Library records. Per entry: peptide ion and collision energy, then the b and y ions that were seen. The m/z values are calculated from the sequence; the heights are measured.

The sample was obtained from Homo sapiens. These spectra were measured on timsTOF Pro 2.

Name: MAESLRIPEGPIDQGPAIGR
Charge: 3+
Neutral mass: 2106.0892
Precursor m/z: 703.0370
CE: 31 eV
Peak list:
344.676,61.72(b6++) 345.224,55.57(y3+) 512.283,60.50(y10++) 513.314,69.14(y5+) 532.244,32.10(b5+)
540.793,91.36(y11++) 570.336,48.14(y6+) 653.841,32.10(y13++) 688.345,66.65(b6+) 698.394,27.15(y7+)
710.383,69.14(y14++) 801.429,13.57(b7+) 813.421,100.00(y8+) 844.976,32.10(y16++) 888.492,77.78(y17++)
926.505,53.08(y9+) 953.013,79.00(y18++) 988.532,25.93(y19++) 1023.558,13.57(y10+) 1027.524,14.82(b9+)
1084.546,12.35(b10+) 1209.622,69.14(y12+)

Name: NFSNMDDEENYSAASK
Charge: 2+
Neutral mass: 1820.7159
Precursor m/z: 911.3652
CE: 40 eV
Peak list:
234.145,100.00(y2+) 262.119,71.09(b2+) 305.182,13.26(y3+) 349.151,14.45(b3+) 376.219,67.48(y4+)
463.251,33.74(y5+) 594.234,33.74(b5+) 626.314,25.29(y6+) 709.261,12.05(b6+) 740.357,12.05(y7+)
869.400,14.45(y8+) 998.443,12.05(y9+) 1113.469,59.03(y10+) 1228.496,56.64(y11+) 1359.479,25.29(b11+)
1359.537,12.05(y12+) 1473.580,27.71(y13+) 1560.612,14.45(y14+)

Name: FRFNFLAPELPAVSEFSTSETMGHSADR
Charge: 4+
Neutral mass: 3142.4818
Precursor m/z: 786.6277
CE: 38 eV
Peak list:
304.177,24.82(b2+) 413.224,18.04(b6++) 437.695,38.35(y8++) 448.215,48.12(y4+) 448.742,45.12(b7++)
497.269,28.56(b8++) 545.733,68.41(y10++) 561.790,31.57(b9++) 565.288,10.53(b4+) 585.274,33.08(y5+)
596.257,26.32(y11++) 618.332,41.36(b10++) 639.773,30.08(y12++) 642.295,37.60(y6+) 702.377,18.04(b12++)
712.357,30.83(b5+) 713.307,21.80(y13++) 773.336,30.83(y7+) 777.828,30.83(y14++) 821.344,63.92(y15++)
825.441,51.86(b6+) 870.878,100.00(y16++) 874.384,34.59(y8+) 896.478,52.64(b7+) 906.397,30.08(y17++)
954.923,60.89(y18++) 993.531,23.30(b8+) 1003.426,27.81(y9+) 1011.465,18.04(y19++) 1027.523,18.80(b18++)
1090.458,16.54(y10+) 1122.573,30.83(b9+) 1124.513,37.60(y21++) 1160.031,17.30(y22++) 1191.506,30.08(y11+)
1216.574,33.84(y23++) 1235.657,33.08(b10+) 1278.538,16.54(y12+) 1403.747,7.52(b12+) 1425.606,18.04(y13+)
1427.679,9.02(b26++) 1554.649,18.80(y14+) 1641.681,32.32(y15+)

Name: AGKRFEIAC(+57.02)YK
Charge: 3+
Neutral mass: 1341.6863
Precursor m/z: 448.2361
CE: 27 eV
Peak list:
310.176,62.35(y2+) 470.207,63.62(y3+) 541.244,100.00(y4+) 560.330,32.47(b5+) 607.821,44.17(y9++)
654.328,12.99(y5+) 689.373,14.28(b6+) 802.457,72.71(b7+) 873.494,36.35(b8+)

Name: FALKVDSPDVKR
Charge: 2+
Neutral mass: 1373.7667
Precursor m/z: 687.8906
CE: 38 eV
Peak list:
219.113,63.96(b2+) 402.282,40.70(y3+) 460.292,43.02(b4+) 559.360,41.87(b5+) 614.362,86.04(y5+)
674.387,52.34(b6+) 701.394,63.96(y6+) 816.421,31.40(y7+) 915.489,100.00(y8+) 1043.584,32.57(y9+)
1156.668,50.00(y10+) 1200.662,55.81(b11+)

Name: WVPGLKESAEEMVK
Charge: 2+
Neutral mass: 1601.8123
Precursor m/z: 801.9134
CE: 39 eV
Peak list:
246.181,86.87(y2+) 286.155,32.79(b2+) 377.222,37.70(y3+) 506.264,36.06(y4+) 553.313,34.42(b5+)
922.419,37.70(y8+) 1050.514,32.79(y9+) 1226.605,16.39(b11+) 1317.672,100.00(y12+) 1357.646,37.70(b12+)

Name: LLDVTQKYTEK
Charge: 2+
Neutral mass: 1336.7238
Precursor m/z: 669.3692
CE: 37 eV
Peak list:
342.202,25.93(b3+) 377.203,81.49(y3+) 441.271,48.14(b4+) 540.266,24.69(y4+) 542.318,41.97(b5+)
668.361,90.14(y5+) 670.377,100.00(b6+) 796.420,35.79(y6+) 798.472,32.10(b7+) 897.468,50.63(y7+)
996.536,87.65(y8+) 1111.563,55.57(y9+) 1191.626,25.93(b10+) 1224.647,13.57(y10+)

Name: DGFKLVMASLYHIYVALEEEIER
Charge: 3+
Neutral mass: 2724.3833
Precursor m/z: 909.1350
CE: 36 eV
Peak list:
417.246,65.62(y3+) 448.219,18.75(b4+) 546.288,100.00(y4+) 660.372,70.31(b6+) 675.331,17.19(y5+)
681.847,34.38(b12++) 682.359,76.56(y11++) 738.389,95.31(b13++) 750.888,73.44(y12++) 804.373,43.75(y6+)
819.921,18.75(b14++) 832.420,32.81(y13++) 869.455,96.88(b15++) 904.974,34.38(b16++) 917.457,42.19(y7+)
967.997,59.38(y16++) 988.495,21.88(y8+) 1026.037,15.62(b18++) 1033.517,17.19(y17++) 1062.565,15.62(b10+)
1083.051,39.06(y18++) 1087.563,40.62(y9+) 1155.080,96.88(b20++) 1203.641,62.50(y20++) 1225.629,17.19(b11+)
1250.626,45.31(y10+) 1363.710,57.81(y11+)

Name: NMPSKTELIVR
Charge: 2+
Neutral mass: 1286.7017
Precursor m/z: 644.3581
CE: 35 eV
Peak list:
246.091,91.41(b2+) 343.143,58.59(b3+) 387.271,55.71(y3+) 500.355,14.28(y4+) 629.398,65.72(y5+)
659.318,58.59(b6+) 730.446,100.00(y6+) 858.541,42.85(y7+) 945.573,15.71(y8+) 1042.625,85.69(y9+)

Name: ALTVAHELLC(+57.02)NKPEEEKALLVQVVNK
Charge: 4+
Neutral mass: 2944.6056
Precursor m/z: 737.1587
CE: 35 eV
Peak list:
261.156,13.13(y2+) 286.176,22.22(b3+) 343.713,61.62(y6++) 360.224,76.76(y3+) 385.245,81.84(b4+)
418.237,11.11(b8++) 456.282,10.10(b5+) 459.293,30.30(y4+) 587.351,72.71(y5+) 593.341,21.22(b6+)
620.885,41.41(y11++) 675.864,21.22(b12++) 685.406,24.24(y12++) 686.420,43.43(y6+) 722.383,52.54(b7+)
798.454,87.89(y14++) 799.504,56.54(y7+) 835.467,26.27(b8+) 853.433,100.00(b15++) 912.588,36.35(y8+)
917.954,58.59(b16++) 919.523,10.10(y16++) 948.551,25.24(b9+) 982.001,51.51(b17++) 983.625,87.89(y9+)
999.538,21.22(y17++) 1017.520,24.24(b18++) 1074.062,42.43(b19++) 1108.582,11.11(b10+) 1111.720,12.12(y10+)
1177.143,67.68(y20++) 1180.138,11.11(b21++) 1350.720,33.33(b12+)

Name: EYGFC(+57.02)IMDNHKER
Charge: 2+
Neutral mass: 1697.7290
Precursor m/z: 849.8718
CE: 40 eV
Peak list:
293.113,82.71(b2+) 304.162,61.52(y2+) 350.135,48.07(b3+) 432.257,51.90(y3+) 569.315,46.14(y4+)
657.234,19.23(b5+) 683.358,61.52(y5+) 770.318,40.38(b6+) 798.385,46.14(y6+) 901.358,73.10(b7+)
929.426,63.48(y7+) 1042.510,19.23(y8+) 1202.541,100.00(y9+) 1406.630,19.23(y11+)